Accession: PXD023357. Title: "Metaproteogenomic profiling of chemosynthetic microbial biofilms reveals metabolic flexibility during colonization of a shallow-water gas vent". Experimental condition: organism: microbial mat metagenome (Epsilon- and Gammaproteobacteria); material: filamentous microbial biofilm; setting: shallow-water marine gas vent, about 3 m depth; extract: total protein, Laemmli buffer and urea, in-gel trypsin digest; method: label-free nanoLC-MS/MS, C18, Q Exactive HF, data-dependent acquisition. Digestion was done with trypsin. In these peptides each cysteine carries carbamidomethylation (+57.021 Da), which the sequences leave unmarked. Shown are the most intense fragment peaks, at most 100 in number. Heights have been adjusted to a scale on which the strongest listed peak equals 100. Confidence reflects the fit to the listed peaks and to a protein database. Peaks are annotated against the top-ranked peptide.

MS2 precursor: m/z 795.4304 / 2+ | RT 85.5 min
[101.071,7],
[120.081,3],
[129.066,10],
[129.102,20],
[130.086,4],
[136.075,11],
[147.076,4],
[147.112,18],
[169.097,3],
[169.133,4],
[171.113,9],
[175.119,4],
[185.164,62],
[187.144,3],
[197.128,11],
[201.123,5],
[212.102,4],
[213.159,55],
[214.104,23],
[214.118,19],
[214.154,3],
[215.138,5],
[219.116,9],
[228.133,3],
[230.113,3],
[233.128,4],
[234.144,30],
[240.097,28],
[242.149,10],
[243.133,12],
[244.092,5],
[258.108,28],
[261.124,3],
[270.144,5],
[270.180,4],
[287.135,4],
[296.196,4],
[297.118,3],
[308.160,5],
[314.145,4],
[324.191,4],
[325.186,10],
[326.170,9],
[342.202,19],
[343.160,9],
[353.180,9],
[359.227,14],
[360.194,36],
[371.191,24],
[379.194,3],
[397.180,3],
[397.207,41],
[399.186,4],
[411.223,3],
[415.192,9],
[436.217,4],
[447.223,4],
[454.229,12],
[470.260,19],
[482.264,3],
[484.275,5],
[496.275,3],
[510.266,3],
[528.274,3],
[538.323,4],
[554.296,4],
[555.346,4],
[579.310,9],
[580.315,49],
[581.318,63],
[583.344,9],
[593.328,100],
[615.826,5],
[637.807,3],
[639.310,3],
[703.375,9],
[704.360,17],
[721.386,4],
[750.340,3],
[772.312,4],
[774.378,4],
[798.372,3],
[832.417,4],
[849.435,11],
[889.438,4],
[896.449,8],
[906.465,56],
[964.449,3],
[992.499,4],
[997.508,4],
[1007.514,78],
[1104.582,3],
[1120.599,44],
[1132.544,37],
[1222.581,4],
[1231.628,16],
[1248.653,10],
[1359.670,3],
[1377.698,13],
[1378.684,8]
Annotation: no assignments
Rank 1: unassigned
Precursor neutral mass: 1588.846 Da